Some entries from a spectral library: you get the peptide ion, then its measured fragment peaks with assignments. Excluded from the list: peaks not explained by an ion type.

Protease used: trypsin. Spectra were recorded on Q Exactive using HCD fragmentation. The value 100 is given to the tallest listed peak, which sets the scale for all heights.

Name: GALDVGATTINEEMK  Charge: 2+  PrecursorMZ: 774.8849
129.066	23	b2+
129.102	11	y1-H2O+
147.113	13	y1+
157.097	7	internal VG
157.133	4	internal AL-CO
185.129	5	internal AL
187.107	14	internal DV-CO
200.139	7	internal IN-CO
201.123	5	internal LD-CO
215.102	8	internal DV
228.134	17	internal IN
229.117	30	internal LD
242.150	32	b3+
244.092	12	internal NE
272.124	26	internal DVG
278.154	15	y2+
300.156	11	internal ALD
329.183	6	a4+
339.165	6	b4-H2O+
343.161	30	internal DVGA
357.176	67	b4+
373.134	10	internal NEE
389.184	11	y3-H2O+
407.194	10	y3+
428.253	13	a5+
456.247	15	b5+
518.227	5	y4-H2O+
536.236	11	y4+
633.254	9	y5-NH3+
650.281	32	y5+
763.363	19	y6+
864.413	26	y7+
947.448	5	y8-H2O+
965.458	38	y8+
1036.503	16	y9+
1075.507	11	y10-H2O+
1093.518	100	y10+
1192.586	17	y11+
1307.599	13	y12+
Confidence: high

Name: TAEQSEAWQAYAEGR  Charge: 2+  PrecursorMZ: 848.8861
136.076	10	immonium Y
145.097	52	a2+
159.092	10	immonium W
173.091	75	b2+
175.119	20	y1+
201.087	21	internal AE
215.114	8	y2-NH3+
232.140	59	y2+
240.098	43	internal EQ-H2O
258.109	24	internal EQ
284.123	14	b3-H2O+
288.118	10	internal SEA
302.135	26	b3+
329.146	10	internal AEQ
361.181	38	y3+
430.194	15	b4+
432.216	49	y4+
595.284	51	y5+
666.320	70	y6+
777.347	15	y7-NH3+
794.378	93	y7+
980.453	100	y8+
1051.494	85	y9+
1180.536	40	y10+
1267.573	86	y11+
1378.596	13	y12-NH3+
1395.634	21	y12+
Confidence: high

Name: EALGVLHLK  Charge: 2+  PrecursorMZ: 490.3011
110.071	45	immonium H
129.102	45	y1-H2O+
130.086	26	y1-NH3+
147.113	32	y1+
173.092	65	a2+
183.076	28	b2-H2O+
201.087	48	b2+
260.196	27	y2+
296.160	25	b3-H2O+
353.181	26	b4-H2O+
364.234	19	internal LHL
379.245	18	y3-H2O+
397.255	51	y3+
407.240	32	internal GVLH
492.332	21	y4-H2O+
510.343	48	y4+
609.407	17	y5+
666.427	100	y6+
779.512	28	y7+
Confidence: high